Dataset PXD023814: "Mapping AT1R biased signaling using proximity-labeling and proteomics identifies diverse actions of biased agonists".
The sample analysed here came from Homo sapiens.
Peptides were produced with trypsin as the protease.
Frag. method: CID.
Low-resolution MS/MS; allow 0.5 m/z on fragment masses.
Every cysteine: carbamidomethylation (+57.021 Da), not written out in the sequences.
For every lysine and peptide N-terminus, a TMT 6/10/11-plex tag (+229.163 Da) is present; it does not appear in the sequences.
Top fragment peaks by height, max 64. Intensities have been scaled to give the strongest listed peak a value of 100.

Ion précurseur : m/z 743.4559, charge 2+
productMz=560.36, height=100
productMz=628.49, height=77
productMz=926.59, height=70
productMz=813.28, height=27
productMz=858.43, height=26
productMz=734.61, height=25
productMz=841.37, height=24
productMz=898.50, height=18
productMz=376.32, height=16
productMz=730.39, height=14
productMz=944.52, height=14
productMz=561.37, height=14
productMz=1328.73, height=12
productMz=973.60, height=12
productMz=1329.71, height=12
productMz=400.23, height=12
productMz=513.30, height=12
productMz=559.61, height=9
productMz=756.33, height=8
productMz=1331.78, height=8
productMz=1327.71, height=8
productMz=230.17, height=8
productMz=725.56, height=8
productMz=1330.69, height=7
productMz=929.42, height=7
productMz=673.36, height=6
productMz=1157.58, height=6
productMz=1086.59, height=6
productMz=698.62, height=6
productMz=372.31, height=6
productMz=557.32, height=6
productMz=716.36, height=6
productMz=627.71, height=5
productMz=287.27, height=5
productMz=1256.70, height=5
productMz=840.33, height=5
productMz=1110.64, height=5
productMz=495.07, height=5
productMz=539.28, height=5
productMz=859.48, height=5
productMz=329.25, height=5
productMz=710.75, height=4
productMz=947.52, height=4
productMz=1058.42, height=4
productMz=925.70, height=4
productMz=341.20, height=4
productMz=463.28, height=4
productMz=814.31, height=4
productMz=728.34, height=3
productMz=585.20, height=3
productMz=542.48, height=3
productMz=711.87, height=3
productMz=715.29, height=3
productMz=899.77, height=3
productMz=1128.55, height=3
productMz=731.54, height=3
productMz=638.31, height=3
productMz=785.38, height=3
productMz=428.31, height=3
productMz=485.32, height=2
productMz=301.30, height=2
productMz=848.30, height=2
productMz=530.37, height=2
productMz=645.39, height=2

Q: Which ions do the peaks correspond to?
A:
376.32	y1
463.28	y2
560.36	y3
673.36	y4
730.39	y5
858.43	y6
973.60	y7
1086.59	y8
287.27	b1
400.23	b2
513.30	b3
628.49	b4
756.33	b5
813.28	b6
926.59	b7
1110.64	b9
840.33	y6-H2O
841.37	y6-NH3
372.31	a2
485.32	a3
898.50	a7
734.61	precursor-H2O++
561.37	y3 isotope
731.54	y5 isotope
814.31	b6 isotope
859.48	y6 isotope

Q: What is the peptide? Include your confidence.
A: GLLDQGIPSK (near certain)

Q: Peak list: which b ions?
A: b1, b2, b3, b4, b5, b6, b7 and b9.

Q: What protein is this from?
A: Tyrosine-protein phosphatase non-receptor type 13 (PTPN13, Q12923), residues 2206 to 2215.

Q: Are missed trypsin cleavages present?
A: No, none.